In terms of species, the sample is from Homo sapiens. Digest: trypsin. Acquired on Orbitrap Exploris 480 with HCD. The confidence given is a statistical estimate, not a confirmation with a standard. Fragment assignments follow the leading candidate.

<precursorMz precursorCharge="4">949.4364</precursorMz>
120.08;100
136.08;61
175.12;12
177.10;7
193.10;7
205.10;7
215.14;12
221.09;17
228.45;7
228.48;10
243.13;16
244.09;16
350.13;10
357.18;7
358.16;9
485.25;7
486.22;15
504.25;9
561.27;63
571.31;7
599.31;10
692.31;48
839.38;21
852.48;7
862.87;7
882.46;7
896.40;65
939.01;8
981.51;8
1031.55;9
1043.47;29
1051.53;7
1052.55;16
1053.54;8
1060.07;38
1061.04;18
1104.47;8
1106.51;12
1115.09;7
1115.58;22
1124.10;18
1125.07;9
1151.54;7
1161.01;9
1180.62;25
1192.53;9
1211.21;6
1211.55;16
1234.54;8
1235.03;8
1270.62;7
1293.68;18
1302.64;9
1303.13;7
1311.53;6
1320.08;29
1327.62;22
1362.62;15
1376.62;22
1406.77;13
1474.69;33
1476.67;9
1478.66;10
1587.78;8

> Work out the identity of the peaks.
- 120.08: imm F
- 896.40: y8
- 561.27: y5
- 136.08: imm Y
- 692.31: y6
- 1474.69: y14
- 1320.08: b27++
- 1043.47: y9
- 1327.62: y13
- 1376.62: b28++
- 839.38: y7
- 221.09: b2
- 1106.51: y33+++
- 175.12: y1
- 350.13: b3
- 1478.66: b30++
- 1161.01: b23++
- 504.25: y4
- 1104.47: b22++
- 1587.78: y15
- 1234.54: b24++
- 1151.54: y21++
- 205.10: int(FG)
- 193.10: a2
- 177.10: int(FG-CO)

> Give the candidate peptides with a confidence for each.
YGEQGLREGSGGGGGMDDIFSHIFGGGLFGFMGNQSR
Confidence: 99%
Not ruled out: n/a
Further peaks fit a co-eluting peptide: LEDQLQGGQLEEVILQAEHELNLAR (3+), giving b2 243.13, b3 358.16, b4 486.22, b5 599.31, y8 981.51, y9 1052.55, y11 1293.68, y12 1406.77